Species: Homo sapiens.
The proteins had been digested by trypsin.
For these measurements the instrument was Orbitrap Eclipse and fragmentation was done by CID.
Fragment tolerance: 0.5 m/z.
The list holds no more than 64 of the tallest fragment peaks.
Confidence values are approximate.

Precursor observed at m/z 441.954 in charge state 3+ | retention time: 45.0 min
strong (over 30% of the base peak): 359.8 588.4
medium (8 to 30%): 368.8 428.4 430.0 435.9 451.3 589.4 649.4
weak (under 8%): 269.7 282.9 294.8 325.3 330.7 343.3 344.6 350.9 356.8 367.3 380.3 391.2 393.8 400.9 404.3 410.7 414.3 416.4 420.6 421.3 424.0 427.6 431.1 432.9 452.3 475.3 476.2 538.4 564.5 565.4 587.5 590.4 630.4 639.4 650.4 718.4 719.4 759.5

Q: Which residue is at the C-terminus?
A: K, that is, lysine.

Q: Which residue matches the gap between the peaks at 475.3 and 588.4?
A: Subtraction gives 113.1, which matches the residue mass of leucine or isoleucine (L/I) (113.1).

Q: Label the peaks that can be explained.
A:
m/z 359.8: y4-H2O++
m/z 368.8: y4++
m/z 393.8: b5++
m/z 416.4: y5-H2O++
m/z 428.4: b6-H2O++
m/z 435.9: parent-H2O+++
m/z 451.3: y1
m/z 452.3: y1 M+1
m/z 475.3: b2
m/z 476.2: b2 M+1
m/z 538.4: y2
m/z 588.4: b3
m/z 589.4: b3 M+1
m/z 718.4: y4-H2O
m/z 719.4: y4-H2O M+1

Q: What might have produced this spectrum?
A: (tmtpro)-AVLPTSK(tmtpro)
Posterior probability: 95%

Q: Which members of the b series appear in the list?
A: b2, b3 and b5.

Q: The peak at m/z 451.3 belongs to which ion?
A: Ion: y1. m/z: 451.3. Corresponds to the last residue (K), charge 1+.

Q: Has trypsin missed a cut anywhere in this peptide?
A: No.

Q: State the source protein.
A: Phosphopentomutase (PGM2, Q96G03), residues 534 to 540.